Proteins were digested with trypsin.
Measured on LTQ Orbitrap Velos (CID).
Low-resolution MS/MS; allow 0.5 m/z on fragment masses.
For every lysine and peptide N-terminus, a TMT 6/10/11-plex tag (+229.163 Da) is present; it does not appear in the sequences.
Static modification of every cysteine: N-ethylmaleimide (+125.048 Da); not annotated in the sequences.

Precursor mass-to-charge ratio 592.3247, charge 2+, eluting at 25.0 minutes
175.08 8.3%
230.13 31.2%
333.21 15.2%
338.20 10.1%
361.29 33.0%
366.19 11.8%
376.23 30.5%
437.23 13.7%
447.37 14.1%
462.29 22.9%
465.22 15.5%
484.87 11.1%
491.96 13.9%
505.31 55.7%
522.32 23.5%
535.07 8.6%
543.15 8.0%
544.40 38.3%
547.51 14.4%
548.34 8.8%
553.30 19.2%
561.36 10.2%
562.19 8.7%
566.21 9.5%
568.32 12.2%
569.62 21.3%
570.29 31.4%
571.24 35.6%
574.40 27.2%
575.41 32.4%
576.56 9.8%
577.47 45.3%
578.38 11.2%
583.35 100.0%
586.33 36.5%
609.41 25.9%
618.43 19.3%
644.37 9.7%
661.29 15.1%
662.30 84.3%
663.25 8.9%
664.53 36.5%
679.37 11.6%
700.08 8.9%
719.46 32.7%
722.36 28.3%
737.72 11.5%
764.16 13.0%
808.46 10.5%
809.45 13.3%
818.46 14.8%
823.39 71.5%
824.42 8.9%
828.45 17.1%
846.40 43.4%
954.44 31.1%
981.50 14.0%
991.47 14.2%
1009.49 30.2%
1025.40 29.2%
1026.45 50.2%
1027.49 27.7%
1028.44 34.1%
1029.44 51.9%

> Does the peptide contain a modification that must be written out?
Nope.

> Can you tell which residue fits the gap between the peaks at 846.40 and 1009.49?
The two peaks differ by 163.09; this matches tyrosine (Y), residue mass 163.06.

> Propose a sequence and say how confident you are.
MTLSPSYR (confidence 99%)

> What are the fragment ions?
  175.08 y1
  333.21 a1
  338.20 y2
  361.29 b1
  462.29 b2
  522.32 y4
  575.41 b3
  576.56 b3 isotope
  583.35 precursor-H2O++
  609.41 y5
  644.37 b4-H2O
  662.30 b4
  663.25 b4 isotope
  722.36 y6
  818.46 a6
  823.39 y7
  824.42 y7 isotope
  828.45 b6-H2O
  846.40 b6
  981.50 a7
  991.47 b7-H2O
  1009.49 b7

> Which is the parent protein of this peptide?
Pseudouridylate synthase RPUSD4, mitochondrial (Rpusd4, Q9CWX4), residues 218 to 225.